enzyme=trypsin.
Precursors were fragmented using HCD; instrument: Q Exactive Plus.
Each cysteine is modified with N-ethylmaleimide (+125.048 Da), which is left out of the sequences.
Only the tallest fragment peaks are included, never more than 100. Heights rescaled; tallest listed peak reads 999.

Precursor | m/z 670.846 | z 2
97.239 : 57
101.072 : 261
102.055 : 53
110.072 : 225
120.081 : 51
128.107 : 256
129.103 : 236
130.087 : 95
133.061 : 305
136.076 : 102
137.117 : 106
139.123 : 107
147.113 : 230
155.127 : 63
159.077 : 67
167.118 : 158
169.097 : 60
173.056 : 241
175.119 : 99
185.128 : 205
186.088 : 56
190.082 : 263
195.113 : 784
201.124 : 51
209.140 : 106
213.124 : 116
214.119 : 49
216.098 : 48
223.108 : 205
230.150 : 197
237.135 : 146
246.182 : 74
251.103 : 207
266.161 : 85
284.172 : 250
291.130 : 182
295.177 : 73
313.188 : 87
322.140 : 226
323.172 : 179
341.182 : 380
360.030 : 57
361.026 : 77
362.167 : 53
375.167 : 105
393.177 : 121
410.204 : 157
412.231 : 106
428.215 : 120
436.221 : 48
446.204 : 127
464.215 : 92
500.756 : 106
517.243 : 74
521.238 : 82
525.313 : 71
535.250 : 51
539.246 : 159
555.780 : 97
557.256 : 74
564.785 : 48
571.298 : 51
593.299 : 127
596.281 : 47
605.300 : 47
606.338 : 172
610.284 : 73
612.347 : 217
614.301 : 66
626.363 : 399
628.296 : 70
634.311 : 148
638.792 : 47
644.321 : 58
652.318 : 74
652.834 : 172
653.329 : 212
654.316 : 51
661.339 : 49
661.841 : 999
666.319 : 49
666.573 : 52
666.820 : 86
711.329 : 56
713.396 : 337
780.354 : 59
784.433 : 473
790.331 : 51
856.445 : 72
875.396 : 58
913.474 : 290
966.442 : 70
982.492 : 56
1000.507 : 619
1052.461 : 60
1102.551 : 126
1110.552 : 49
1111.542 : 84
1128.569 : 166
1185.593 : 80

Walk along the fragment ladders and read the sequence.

In neutral form, the 2+ precursor at m/z 670.846 has a mass of 1339.677 Da.

y series, C-terminal residue first, counted from water plus a proton (19.018):
y1 147.113: +128.095 = K
y2 284.172: +137.059 = H
y3 412.231: +128.059 = Q
y4 525.313: +113.082 = L/I
y5 612.347: +87.034 = S
y6 713.396: +101.049 = T
y7 784.433: +71.037 = A
y8 913.474: +129.041 = E
y9 1000.507: +87.033 = S
y10 1128.569: +128.062 = Q
y11 1185.593: +57.024 = G
The whole peptide (MH+) lies 155.09 above the last y ion, matching L/I with the terminal +42.01

b series, N-terminal residue first, counted from a proton (1.007):
b 213.124: +212.117 = a stretch of undetermined residues
b 341.182: +128.058 = Q
b 428.215: +87.033 = S
b 557.256: +129.041 = E
b 628.296: +71.040 = A

The matched peptide is [Acetyl]-LGQSEATSLQHK, calculated mass 1339.673 Da. The mass differences alone cannot distinguish L from I.

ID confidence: strong, 85%
Peak assignments: 101.072: imm. Q, 102.055: imm. E, 110.072: imm. H, 128.107: a1, 129.103: y1-H2O, 130.087: y1-NH3, 147.113: y1, 185.128: a2, 186.088: internal GQ, 195.113: b2-H2O, 201.124: internal SL, 213.124: b2, 216.098: internal QS, 266.161: y2-H2O, 284.172: y2, 313.188: a3, 323.172: b3-H2O, 341.182: b3, 410.204: b4-H2O, 412.231: y3, 428.215: b4, 500.756: y9++, 525.313: y4, 539.246: b5-H2O, 555.780: y10-H2O++, 557.256: b5, 564.785: y10++, 593.299: y11++, 610.284: b6-H2O, 612.347: y5, 628.296: b6, 661.841: p-H2O++, 711.329: b7-H2O, 713.396: y6, 784.433: y7, 913.474: y8, 982.492: y9-H2O, 1000.507: y9, 1110.552: y10-H2O, 1111.542: y10-NH3, 1128.569: y10, 1185.593: y11